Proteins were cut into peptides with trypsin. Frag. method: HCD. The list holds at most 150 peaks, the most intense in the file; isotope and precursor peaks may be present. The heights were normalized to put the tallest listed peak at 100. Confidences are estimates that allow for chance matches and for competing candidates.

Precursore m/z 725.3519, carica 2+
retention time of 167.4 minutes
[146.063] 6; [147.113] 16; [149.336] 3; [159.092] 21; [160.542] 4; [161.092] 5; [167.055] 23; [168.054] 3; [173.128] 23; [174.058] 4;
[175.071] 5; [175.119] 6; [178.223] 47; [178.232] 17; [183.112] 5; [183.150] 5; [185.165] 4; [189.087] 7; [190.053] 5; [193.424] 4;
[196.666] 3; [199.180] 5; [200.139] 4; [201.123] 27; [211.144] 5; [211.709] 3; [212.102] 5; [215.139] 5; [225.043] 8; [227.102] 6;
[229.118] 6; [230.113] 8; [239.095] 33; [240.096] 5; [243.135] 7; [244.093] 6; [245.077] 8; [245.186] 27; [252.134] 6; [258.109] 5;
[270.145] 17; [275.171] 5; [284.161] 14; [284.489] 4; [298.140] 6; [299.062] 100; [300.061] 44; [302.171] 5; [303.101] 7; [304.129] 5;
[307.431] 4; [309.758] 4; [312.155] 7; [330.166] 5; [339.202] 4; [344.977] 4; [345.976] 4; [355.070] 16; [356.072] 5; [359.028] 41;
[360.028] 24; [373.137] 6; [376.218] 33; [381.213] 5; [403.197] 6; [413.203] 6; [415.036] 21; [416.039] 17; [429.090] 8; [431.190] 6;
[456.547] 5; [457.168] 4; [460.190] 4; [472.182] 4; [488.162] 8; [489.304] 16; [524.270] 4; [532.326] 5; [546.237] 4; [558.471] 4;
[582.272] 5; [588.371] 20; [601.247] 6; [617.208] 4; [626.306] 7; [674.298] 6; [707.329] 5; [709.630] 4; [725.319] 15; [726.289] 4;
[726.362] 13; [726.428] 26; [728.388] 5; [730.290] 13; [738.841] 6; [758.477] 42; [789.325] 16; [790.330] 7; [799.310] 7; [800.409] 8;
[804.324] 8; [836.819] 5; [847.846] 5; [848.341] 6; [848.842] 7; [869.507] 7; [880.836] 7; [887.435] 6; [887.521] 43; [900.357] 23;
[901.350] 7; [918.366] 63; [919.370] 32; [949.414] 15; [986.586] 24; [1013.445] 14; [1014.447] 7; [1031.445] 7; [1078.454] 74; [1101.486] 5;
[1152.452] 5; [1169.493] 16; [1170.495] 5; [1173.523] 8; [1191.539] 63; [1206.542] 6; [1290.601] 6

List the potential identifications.
* TSIEDQDELSSLL - very strong

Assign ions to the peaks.
161.092: a2
189.087: b2
245.186: y2
284.161: b3-H2O
302.171: b3
413.203: b4-H2O
532.326: y5
546.237: b5
674.298: b6
789.325: b7
790.330: b7 13C
887.435: y8-NH3
900.357: b8-H2O
918.366: b8
919.370: b8 13C
1013.445: b9-H2O
1014.447: b9-H2O 13C
1031.445: b9